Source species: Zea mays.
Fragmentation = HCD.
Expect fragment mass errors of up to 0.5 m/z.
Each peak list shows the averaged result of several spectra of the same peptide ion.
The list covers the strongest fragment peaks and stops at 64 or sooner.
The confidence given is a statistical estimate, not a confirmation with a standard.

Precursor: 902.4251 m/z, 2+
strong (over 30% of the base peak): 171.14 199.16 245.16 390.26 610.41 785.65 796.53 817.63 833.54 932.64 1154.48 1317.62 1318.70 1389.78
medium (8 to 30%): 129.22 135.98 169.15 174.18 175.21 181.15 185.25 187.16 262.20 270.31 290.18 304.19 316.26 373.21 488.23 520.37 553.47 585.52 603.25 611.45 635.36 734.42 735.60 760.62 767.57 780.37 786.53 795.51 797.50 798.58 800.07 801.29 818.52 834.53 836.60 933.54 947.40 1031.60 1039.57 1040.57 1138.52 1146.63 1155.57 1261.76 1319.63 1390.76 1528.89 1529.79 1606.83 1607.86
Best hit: GLPM(ox)AGDDVVVVDSEER (very high, 99%)
PTMs: oxidation on M4
Monoisotopic mass: 1802.8356 Da
Explained intensity: 40%
Order taken from the database: G1-L2, P3-M4, S14-E15
Fragment matches: b2 = 171.14; y1 = 175.21; y2 = 304.19; y4 = 520.37; y5 = 635.36; y6 = 734.42; y6 isotope = 735.60; y15++ = 817.63; y7 = 833.54; y7 isotope = 834.53; y8 = 932.64; y8 isotope = 933.54; y9 = 1031.60; y10 = 1146.63; y11 = 1261.76; y12 = 1318.70; y12 isotope = 1319.63; y13 = 1389.78; y13 isotope = 1390.76